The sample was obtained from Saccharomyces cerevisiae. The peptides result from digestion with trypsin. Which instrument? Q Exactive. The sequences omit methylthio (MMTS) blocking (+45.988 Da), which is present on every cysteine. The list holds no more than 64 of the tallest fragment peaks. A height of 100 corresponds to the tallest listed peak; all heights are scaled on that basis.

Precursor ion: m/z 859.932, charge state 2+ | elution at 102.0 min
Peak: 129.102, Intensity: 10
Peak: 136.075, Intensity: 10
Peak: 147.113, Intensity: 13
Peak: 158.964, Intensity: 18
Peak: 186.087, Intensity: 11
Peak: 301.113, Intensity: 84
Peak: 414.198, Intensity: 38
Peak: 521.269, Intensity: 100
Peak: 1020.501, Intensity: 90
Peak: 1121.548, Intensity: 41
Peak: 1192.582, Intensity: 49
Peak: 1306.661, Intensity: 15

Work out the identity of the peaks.
147.113 y1, 521.269 y4, 1020.501 y9, 1121.548 y10, 1192.582 y11, 186.087 b2, 301.113 b3, 414.198 b4, 129.102 y1-18, 136.075 Imm-Y

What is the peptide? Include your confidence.
ANDILATPSDSLPNYK
Reliability: very strong, 99%
Competing matches: none close